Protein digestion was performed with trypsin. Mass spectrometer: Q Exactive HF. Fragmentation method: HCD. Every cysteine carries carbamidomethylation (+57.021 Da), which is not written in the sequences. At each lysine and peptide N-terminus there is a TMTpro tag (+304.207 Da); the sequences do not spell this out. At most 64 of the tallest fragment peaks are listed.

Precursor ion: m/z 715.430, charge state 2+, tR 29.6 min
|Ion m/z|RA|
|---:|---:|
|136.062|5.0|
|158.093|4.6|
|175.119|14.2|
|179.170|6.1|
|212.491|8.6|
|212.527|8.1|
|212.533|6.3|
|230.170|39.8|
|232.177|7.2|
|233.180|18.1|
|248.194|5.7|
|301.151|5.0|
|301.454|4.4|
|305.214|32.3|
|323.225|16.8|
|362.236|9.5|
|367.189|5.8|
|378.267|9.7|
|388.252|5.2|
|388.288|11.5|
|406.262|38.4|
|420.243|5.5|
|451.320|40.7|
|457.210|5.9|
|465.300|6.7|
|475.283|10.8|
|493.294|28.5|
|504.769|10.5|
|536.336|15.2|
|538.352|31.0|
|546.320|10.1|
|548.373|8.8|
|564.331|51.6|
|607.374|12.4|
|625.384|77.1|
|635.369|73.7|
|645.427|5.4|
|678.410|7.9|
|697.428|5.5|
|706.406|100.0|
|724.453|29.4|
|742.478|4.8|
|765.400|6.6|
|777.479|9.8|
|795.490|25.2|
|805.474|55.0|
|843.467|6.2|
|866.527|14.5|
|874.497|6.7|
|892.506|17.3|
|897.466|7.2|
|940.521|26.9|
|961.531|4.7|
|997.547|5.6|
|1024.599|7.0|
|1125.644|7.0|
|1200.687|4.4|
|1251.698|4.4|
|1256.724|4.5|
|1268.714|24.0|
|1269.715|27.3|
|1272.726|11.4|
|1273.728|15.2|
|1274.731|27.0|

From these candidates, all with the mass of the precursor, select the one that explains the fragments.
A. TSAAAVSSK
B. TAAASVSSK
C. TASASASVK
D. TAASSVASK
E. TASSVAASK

TSAAAVSSK, listed as A. b and y ions matched in the spectrum: 14 for A, 9 for B, 7 for C, 7 for D and 7 for E.

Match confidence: confident, 99%
Peak labels:
* 301.15 = int. SAAA
* 305.21 = tag ion
* 378.27 = a(1)
* 406.26 = b(1)
* 451.32 = y(1)
* 465.30 = a(2)
* 475.28 = b(2)-H2O
* 493.29 = b(2)
* 536.34 = a(3)
* 538.35 = y(2)
* 546.32 = b(3)-H2O
* 564.33 = b(3)
* 607.37 = y(3)-H2O
* 625.38 = y(3)
* 635.37 = b(4)
* 678.41 = a(5)
* 706.41 = b(5)
* 724.45 = y(4)
* 777.48 = y(5)-H2O
* 795.49 = y(5)
* 805.47 = b(6)
* 866.53 = y(6)
* 874.50 = b(7)-H2O
* 892.51 = b(7)
* 961.53 = b(8)-H2O
* 1024.60 = y(8)